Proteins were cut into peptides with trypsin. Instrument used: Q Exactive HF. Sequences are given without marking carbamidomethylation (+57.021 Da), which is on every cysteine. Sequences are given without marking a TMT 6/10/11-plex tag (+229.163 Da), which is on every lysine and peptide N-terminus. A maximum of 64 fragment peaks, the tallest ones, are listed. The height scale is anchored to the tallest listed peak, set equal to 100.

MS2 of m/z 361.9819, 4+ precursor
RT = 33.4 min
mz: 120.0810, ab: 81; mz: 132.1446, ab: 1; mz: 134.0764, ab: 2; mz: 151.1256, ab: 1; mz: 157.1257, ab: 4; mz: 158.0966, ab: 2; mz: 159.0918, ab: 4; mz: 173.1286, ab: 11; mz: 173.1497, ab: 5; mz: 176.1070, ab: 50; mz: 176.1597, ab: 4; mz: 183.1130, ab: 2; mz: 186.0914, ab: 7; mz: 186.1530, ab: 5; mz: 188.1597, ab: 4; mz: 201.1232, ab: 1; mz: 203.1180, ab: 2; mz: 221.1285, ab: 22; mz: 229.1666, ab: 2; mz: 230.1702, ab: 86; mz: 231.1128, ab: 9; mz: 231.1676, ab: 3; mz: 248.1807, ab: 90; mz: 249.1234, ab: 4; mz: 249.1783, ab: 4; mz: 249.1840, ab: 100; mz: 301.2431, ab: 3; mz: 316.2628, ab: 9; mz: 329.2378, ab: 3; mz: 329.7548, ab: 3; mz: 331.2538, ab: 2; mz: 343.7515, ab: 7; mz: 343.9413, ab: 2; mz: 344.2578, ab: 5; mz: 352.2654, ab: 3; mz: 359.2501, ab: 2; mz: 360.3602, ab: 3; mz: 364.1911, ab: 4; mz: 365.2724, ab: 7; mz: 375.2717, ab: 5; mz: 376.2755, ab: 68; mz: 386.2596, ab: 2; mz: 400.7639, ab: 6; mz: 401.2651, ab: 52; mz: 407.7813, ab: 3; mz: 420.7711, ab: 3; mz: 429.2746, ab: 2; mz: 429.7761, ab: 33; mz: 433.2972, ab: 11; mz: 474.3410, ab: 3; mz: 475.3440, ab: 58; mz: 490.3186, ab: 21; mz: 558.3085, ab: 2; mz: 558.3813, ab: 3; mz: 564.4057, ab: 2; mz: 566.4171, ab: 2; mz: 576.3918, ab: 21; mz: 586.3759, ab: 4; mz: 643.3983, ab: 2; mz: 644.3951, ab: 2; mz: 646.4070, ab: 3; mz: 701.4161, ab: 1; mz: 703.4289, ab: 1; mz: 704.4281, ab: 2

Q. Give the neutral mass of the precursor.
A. Evaluating 4 × (m/z − 1.00728) gives 1443.898 Da.

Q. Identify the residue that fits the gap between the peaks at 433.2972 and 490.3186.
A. The gap comes to 57.0214. The residue that fits is glycine (G), residue mass 57.0215.

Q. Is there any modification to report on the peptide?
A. Modifications to report: none.

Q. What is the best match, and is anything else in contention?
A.
* VKDGPGGK (99%)

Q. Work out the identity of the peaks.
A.
* 230.1702 = whole tag
* 376.2755 = y1+
* 401.2651 = b3++
* 429.7761 = b4++
* 490.3186 = y3+
* 433.2972 = y2+
* 343.7515 = b2++
* 329.2378 = b1+
* 420.7711 = b4-H2O++
* 301.2431 = a1+
* 644.3951 = y5+
* 359.2501 = y1-NH3+

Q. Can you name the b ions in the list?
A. b1, b2, b3 and b4.